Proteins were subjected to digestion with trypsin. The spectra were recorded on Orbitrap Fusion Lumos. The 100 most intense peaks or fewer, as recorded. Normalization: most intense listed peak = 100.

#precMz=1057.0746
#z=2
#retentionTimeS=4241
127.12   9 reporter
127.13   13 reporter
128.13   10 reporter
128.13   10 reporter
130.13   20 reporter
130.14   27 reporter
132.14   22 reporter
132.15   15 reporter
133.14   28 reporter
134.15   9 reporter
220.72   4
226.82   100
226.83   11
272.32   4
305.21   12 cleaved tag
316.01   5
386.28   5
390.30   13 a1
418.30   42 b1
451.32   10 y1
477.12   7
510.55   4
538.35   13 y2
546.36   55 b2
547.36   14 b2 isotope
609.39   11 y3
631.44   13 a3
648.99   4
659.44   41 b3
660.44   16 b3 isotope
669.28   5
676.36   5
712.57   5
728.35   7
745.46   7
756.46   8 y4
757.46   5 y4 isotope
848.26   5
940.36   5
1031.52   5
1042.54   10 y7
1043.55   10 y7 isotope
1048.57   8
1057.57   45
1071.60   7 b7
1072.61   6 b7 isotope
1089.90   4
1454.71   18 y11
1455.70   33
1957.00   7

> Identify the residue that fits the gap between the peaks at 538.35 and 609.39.
Gap of 71.04 observed, consistent with residue mass 71.04 for alanine (A).

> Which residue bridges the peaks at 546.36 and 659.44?
The peaks are 113.08 apart, matching leucine or isoleucine (L/I) with residue mass 113.08.

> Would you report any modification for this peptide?
Yes, the peptide has a TMTpro tag on the N-terminus and a TMTpro tag on K14.

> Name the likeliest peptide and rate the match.
1. [+304.2071]-IQIPEADGNDFASK[+304.2071]: very high, 99%

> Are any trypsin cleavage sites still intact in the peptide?
No missed cleavages.

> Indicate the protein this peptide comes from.
Putative phosphate regulon protein (Bd2761, Q6MJL4), residues 217 to 230.